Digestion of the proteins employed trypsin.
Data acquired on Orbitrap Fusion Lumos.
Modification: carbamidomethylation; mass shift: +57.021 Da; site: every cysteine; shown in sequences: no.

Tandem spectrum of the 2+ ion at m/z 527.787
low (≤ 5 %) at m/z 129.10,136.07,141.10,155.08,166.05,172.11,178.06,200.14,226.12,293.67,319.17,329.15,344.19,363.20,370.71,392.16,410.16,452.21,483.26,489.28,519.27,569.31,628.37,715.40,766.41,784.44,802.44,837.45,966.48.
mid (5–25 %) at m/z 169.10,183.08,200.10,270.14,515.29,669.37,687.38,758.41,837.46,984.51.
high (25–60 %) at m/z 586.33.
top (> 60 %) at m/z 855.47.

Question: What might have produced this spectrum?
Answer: AQPATPGLGSR
Estimated confidence: 99%

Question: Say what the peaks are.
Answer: 319.17 y3 +GSR, 489.28 y5 +GL, 586.33 y6 +P, 293.67 y6++, 687.38 y7 +T, 344.19 y7++, 758.41 y8 +A, 855.47 y9 +P, 200.10 b2 +AQ, 669.37 y7-H2O, 370.71 y8-H2O++, 837.46 y9-H2O, 483.26 y10-H2O++, 183.08 b2-NH3, 452.21 b5-NH3, 172.11 a2, 519.27 p-NH3++, 141.10 PA-CO internal, 155.08 PG internal, 169.10 PA internal, 226.12 QP internal, 270.14 PAT internal

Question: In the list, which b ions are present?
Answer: b2.

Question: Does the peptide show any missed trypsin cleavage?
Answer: No missed sites.

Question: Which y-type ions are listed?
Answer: y3, y5, y6, y7, y8 and y9.